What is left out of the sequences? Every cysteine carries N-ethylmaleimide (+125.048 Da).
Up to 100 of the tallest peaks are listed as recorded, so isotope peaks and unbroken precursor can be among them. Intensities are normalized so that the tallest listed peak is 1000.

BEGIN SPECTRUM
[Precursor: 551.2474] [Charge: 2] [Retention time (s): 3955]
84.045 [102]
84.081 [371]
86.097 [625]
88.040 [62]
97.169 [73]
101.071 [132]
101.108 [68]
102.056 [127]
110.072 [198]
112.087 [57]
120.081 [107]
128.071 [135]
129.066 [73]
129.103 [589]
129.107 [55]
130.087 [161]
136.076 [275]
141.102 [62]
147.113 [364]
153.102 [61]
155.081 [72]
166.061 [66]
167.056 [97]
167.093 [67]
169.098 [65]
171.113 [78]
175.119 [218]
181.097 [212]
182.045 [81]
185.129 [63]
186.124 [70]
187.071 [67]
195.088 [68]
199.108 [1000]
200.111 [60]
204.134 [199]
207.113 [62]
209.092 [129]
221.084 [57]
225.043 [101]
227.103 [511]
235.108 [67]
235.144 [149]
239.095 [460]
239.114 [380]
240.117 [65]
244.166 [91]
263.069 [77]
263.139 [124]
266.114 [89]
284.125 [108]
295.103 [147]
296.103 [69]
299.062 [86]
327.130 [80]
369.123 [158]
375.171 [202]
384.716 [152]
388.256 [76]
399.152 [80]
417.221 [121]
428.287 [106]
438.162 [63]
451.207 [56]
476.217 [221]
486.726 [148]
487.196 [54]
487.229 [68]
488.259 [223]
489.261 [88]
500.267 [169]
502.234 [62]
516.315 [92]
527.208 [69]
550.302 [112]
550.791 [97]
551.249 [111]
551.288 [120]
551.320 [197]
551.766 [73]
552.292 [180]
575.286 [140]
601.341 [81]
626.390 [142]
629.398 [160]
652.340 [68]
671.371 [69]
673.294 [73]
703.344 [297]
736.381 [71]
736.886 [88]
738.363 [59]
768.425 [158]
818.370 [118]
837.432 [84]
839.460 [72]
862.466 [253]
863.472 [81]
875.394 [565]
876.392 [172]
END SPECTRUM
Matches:
* (+26.02)-EAGDGAVTCK - toss-up
Matched peaks: 84.045 is immonium E-H2O | 84.081 is immonium K-NH3 | 88.040 is immonium D | 101.108 is immonium K | 102.056 is immonium E | 128.071 is a1 | 129.103 is y1-H2O | 130.087 is y1-NH3 | 147.113 is y1 | 199.108 is a2 | 200.111 is a2 isotope | 209.092 is b2-H2O | 227.103 is b2 | 266.114 is b3-H2O | 284.125 is b3 | 375.171 is y2 | 399.152 is b4 | 438.162 is b5-H2O | 476.217 is y3 | 527.208 is b6 | 551.249 is parent++ | 575.286 is y4 | 703.344 is y6 | 818.370 is y7 | 875.394 is y8 | 876.392 is y8 isotope

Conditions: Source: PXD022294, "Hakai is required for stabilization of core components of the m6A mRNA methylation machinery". Sample species: Drosophila melanogaster. Sample details: strain: S2R+; material: cells; genotype: control knockdown (lacZ dsRNA). The peptides come from proteins digested with trypsin. Spectra were acquired by HCD fragmentation; the instrument was Q Exactive Plus.